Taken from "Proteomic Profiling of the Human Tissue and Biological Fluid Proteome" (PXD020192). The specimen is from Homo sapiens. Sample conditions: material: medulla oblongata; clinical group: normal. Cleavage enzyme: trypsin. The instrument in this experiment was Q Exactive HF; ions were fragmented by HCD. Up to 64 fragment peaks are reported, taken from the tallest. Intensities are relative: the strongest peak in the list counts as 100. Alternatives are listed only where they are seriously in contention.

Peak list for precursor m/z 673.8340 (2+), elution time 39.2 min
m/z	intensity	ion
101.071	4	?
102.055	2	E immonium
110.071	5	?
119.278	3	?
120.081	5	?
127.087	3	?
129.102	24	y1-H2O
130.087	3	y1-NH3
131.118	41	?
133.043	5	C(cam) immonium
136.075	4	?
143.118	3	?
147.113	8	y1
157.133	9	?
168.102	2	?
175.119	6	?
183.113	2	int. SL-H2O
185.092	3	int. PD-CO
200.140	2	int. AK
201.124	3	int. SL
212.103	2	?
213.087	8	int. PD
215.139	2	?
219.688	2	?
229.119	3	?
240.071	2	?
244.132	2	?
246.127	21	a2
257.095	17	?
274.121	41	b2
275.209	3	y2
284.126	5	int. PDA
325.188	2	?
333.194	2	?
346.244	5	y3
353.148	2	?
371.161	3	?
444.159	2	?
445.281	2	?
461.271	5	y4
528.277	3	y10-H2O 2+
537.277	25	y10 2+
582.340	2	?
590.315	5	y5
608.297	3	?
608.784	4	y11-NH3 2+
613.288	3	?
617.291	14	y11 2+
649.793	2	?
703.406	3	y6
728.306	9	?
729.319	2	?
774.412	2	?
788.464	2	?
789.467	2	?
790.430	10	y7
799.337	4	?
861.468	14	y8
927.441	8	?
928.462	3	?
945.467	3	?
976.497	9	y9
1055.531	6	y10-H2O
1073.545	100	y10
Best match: IC[Carbamidomethyl]PDASLEDAKK
Match probability: 0.99
Elemental formula: C56H95N15O21S
Error: -1.0 ppm
Share of listed intensity explained: 66%
Backbone bonds with an ion: 11 of 11
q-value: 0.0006
Protein match: Parkinson disease protein 7 (PARK7, Q99497)
Location: 52-63
Precursor neutral mass: 1345.653 Da
Specificity: one end was not made by the enzyme
Residues whose order the peaks leave open: none